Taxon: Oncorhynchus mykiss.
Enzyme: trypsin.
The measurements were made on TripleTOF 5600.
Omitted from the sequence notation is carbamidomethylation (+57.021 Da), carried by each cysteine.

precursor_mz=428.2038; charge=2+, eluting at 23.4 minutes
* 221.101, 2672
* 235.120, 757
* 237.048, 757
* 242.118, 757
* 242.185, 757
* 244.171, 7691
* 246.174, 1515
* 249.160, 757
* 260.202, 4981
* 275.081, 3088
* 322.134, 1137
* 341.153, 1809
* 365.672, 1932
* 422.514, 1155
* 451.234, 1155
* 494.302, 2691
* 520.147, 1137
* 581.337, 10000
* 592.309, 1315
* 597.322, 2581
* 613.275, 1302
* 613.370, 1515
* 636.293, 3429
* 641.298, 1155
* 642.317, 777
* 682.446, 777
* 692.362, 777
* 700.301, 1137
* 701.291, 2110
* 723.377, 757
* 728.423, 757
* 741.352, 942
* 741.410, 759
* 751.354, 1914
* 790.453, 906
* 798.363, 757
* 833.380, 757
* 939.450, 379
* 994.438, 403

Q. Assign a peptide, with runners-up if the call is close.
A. NCSAYLK 95%

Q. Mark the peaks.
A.
ion	m/z
y2	260.20
y4	494.30
y5	581.34
y6	741.35
b2	275.08

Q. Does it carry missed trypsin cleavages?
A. It has none.

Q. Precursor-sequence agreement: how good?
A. Expected m/z 428.2051; deviation -3.0 ppm.